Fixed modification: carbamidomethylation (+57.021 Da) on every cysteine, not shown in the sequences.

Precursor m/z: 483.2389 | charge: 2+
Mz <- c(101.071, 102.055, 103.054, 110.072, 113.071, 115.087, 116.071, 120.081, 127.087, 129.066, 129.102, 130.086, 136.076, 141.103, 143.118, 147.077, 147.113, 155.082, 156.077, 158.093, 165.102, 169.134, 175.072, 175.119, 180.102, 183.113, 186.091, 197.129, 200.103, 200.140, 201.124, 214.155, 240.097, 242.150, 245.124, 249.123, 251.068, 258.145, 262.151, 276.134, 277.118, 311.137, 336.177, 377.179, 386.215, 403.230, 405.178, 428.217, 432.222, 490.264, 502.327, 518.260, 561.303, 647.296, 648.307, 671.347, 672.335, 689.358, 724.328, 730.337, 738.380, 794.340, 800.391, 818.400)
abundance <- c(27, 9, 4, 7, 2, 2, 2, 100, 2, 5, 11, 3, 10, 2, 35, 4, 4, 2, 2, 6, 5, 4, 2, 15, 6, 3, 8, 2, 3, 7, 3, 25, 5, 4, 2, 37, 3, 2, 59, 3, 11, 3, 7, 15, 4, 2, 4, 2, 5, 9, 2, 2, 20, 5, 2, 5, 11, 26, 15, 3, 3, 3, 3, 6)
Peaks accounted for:
- y1, 175.119
- y2, 262.151
- y3, 377.179
- y4, 490.264
- y5, 561.303
- y6, 689.358
- y7, 818.400
- b2, 277.118
- b3, 405.178
- y1-NH3, 158.093
- y2-NH3, 245.124
- y6-H2O, 671.347
- y6-NH3, 672.335
- y6-H2O 2+, 336.177
- y7-H2O, 800.391
- a2, 249.123
- int(QA), 200.103
- int(QAID), 428.217
- immonium Q, 101.071
- immonium F, 120.081
Peptide call: FQ(deam)QAIDSR
P(correct): 0.99
PTMs: deamidation on Q2
Formula: C41H64N12O15
Monoisotopic mass: 964.4614 Da
Precursor error: +1.9 ppm
Cleavages seen: 7 of 7
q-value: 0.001
Source protein: Caspase-14 (CASP14, P31944)
Position in protein: 68-75
Precursor neutral mass: 964.463 Da
Order not fixed by the main ion series: none

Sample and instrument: This one is from Homo sapiens. Sample conditions: material: skin stratum corneum (tape strip); clinical group: normal skin. Proteins were cut into peptides with trypsin. Spectra were recorded on Q Exactive using HCD fragmentation.